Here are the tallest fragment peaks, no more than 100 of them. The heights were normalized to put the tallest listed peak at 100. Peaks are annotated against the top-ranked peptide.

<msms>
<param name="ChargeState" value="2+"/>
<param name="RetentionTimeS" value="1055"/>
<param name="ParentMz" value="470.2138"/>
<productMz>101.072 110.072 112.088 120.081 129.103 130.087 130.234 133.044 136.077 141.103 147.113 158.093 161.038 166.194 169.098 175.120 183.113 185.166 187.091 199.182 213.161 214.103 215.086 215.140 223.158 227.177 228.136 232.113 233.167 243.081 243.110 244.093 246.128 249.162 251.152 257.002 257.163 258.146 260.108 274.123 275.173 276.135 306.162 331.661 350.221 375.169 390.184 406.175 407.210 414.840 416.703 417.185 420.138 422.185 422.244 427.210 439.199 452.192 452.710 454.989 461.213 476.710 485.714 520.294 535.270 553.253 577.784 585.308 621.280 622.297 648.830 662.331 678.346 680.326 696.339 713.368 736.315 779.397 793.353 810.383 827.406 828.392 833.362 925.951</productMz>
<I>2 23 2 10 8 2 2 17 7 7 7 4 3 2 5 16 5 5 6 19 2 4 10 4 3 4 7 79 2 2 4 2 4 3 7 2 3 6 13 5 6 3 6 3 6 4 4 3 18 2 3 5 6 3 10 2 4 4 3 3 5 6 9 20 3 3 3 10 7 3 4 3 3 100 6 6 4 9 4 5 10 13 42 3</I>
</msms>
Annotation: y1 = 175.120; y2 = 306.162; y3 = 407.210; y4 = 520.294; y5 = 680.326; y6 = 779.397; b2 = 260.108; b3 = 420.138; y1-17 = 158.093; y3-17 = 390.184; y5-18^2+ = 331.661; a1 = 133.044; a2 = 232.113; parent-18^2+ = 461.213; internal-IT = 215.140; internal-C(cam)I-28 = 246.128; internal-C(cam)I = 274.123; internal-C(cam)IT = 375.169; imm. R-17 = 112.088
ID: C(cam)VC(cam)ITMR
Probability correct: 0.99
Molecular formula: C36H66N12O11S3 | Theoretical neutral mass: 938.4136 Da | Precursor error: -0.6 ppm | Protein match: DNA-directed RNA polymerase I subunit RPA2 (POLR1B, Q9H9Y6) | Protein's organism: Homo sapiens
Likely also present: LNQYFQK, charge 2, m/z 470.75; its peaks: y1 = 147.113; b2 = 228.136; y2 = 275.173; y3 = 422.244; y4 = 585.308; y5 = 713.368; y6 = 827.406

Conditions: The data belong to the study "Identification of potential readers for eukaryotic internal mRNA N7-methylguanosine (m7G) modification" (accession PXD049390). Derived from Homo sapiens. The sample: strain: HepG2; material: cell lysate; extract: biotinylated RNA probe streptavidin pull-down; fraction: gel band 03. The protein sample was treated with trypsin for digestion. The mass spectrometer used for acquisition was Orbitrap Fusion Lumos.